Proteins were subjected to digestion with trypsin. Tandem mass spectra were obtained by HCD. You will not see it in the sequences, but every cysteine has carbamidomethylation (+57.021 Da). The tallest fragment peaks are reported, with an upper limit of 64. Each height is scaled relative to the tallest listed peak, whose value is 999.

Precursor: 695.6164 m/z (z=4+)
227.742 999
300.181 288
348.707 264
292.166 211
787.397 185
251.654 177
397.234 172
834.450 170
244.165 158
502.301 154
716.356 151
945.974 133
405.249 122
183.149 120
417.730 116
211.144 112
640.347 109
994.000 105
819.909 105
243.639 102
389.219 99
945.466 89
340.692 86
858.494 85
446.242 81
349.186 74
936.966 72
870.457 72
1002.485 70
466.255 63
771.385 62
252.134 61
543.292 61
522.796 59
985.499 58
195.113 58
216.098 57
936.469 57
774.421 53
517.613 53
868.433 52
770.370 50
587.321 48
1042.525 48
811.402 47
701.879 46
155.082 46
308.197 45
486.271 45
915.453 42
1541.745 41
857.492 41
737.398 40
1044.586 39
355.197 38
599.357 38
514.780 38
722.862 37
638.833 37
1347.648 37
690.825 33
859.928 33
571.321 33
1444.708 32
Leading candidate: PIPPPPPPPPGPPPPPTFSQANTEQPK
Confidence: 99%
PTMs: none; Formula: C131H195N31O36; Monoisotopic mass: 2778.4381 Da; Error: -0.6 ppm; Matched intensity: 47%; Neutral mass: 2778.436 Da
Annotated peaks:
- a2, 183.149
- b2, 211.144
- y2, 244.165
- int(PPG), 252.134
- int(PPP), 292.166
- b3, 308.197
- int(PPPG), 349.186
- y3-17, 355.197
- int(PPPP), 389.219
- b4, 405.249
- int(PPPPG), 446.242
- int(PPPPP), 486.271
- b5, 502.301
- int(PPPPPG), 543.292
- int(PPPPPT), 587.321
- b6, 599.357
- y6, 716.356
- y13^2, 722.862
- y7-17, 770.370
- y14^2, 771.385
- y7, 787.397
- y15-17^2, 811.402
- y15^2, 819.909
- y16-17^2, 859.928
- y16^2, 868.433
- y8, 915.453
- y18-18^2, 936.469
- y18-17^2, 936.966
- y18^2, 945.466
- y18^2 isotope, 945.974
- y19^2, 994.000
- y9, 1002.485
- y20^2, 1042.525
- b11, 1044.586
- y12, 1347.648
- y13, 1444.708
- y14, 1541.745